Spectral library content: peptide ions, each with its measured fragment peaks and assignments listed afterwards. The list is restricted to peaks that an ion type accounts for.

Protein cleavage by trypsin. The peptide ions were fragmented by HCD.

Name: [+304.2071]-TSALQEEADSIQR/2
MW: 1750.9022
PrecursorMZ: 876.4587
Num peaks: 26
175.1191 28 y1+
286.1512 12 y2-NH3+
303.1776 6 y2+
305.2144 10 intact tag
378.2677 4 a1+
406.2624 16 b1+
416.2616 4 y3+
493.2949 10 b2+
503.2939 100 y4+
536.3369 5 a3+
564.3317 19 b3+
618.3207 5 y5+
677.4158 18 b4+
689.3582 17 y6+
805.4744 13 b5+
818.4003 14 y7+
867.4540 9 precursor-H2O++
934.5164 9 b6+
947.4432 8 y8+
1063.5596 9 b7+
1075.5024 8 y9+
1188.5867 10 y10+
1249.6245 15 b9+
1259.6229 8 y11+
1336.6554 4 b10+
1346.6559 16 y12+
Chance of being right: 99%

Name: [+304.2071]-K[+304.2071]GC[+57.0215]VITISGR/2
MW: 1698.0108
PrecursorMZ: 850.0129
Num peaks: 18
175.1191 89 y1+
305.2142 54 intact tag
319.1726 59 y3+
432.2564 32 y4+
533.3047 60 y5+
583.8649 79 b5++
625.3835 29 b6-H2O++
634.3882 95 b6++
646.3901 37 y6+
681.9250 37 b7-H2O++
690.9290 32 b7++
734.4460 35 b8++
737.5172 72 b1+
841.0088 58 precursor-H2O++
841.4993 100 precursor-NH3++
962.5098 100 y9+
1053.6368 34 b4+
1166.7257 40 b5+
Chance of being right: 99%

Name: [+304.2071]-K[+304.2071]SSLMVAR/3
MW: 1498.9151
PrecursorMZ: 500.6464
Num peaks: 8
158.0926 18 y1-NH3+
175.1191 100 y1+
305.2146 32 intact tag
369.2624 14 b1++
456.2942 20 b3++
512.8365 40 b4++
578.3561 42 b5++
763.4127 21 y7+
Chance of being right: 99%

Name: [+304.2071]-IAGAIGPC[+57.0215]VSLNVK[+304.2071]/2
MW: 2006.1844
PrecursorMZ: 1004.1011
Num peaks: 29
305.2148 40 intact tag
315.1124 7 int GPC[+57.0215]
390.3040 35 a1+
418.2989 81 b1+
451.3204 86 y1+
489.3362 40 b2+
546.3577 31 b3+
550.3891 34 y2+
589.3995 21 a4+
617.3948 100 b4+
664.4321 43 y3+
702.4841 14 a5+
730.4790 85 b5+
777.5163 19 y4+
787.5007 38 b6+
864.5488 33 y5+
963.6182 7 y6+
995.5934 8 precursor-NH3++
1044.5870 12 b8+
1143.6548 12 b9+
1220.7010 23 y8+
1230.6841 10 b10+
1260.6942 6 y9-NH3+
1277.7225 51 y9+
1390.8025 14 y10+
1457.8115 12 b12+
1518.8595 8 y12+
1556.8796 9 b13+
1589.9009 14 y13+
Chance of being right: 99%